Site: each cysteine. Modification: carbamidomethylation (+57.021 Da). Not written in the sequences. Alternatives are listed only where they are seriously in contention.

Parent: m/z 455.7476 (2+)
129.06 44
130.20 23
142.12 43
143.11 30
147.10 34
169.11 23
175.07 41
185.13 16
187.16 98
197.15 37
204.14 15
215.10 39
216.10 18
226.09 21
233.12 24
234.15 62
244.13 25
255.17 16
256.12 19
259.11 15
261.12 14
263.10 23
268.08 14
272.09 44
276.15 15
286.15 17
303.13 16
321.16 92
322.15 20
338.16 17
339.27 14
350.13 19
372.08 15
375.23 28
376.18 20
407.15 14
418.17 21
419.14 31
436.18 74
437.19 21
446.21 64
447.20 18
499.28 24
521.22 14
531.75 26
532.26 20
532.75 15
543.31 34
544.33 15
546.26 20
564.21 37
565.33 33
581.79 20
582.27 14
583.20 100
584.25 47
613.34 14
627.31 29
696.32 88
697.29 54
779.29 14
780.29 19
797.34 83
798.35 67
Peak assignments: [(147.10, "y_1"), (234.15, "y_2"), (321.16, "y_3"), (436.18, "y_4"), (583.20, "y_5"), (696.32, "y_6"), (797.34, "y_7"), (215.10, "b_2"), (129.06, "y_1-H2O"), (303.13, "y_3-H2O"), (418.17, "y_4-H2O"), (197.15, "b_2-H2O"), (187.16, "a_2"), (437.19, "y_4 M+1"), (584.25, "y_5 M+1")]
Best candidate: ITLFDSSK - 0.99
Modifications: none | Calculated monoisotopic mass: 909.4807 Da | Bonds covered: 7 of 7 | Source protein: 3-oxoacyl-[acyl-carrier-protein] synthase 2 (Tery_0451, Q119B4) | Protein positions: 41-48 | Measured neutral mass: 909.481 Da

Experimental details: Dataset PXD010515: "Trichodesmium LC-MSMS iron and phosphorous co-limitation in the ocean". The biological source of the sample is Trichodesmium erythraeum IMS101. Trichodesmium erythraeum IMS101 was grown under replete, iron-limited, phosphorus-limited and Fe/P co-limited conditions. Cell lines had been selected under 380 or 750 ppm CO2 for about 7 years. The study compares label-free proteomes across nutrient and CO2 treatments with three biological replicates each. Conditions of this sample: strain: IMS101. The digestion used trypsin. Recorded on Orbitrap Fusion. Fragment m/z values are accurate only to about 0.5.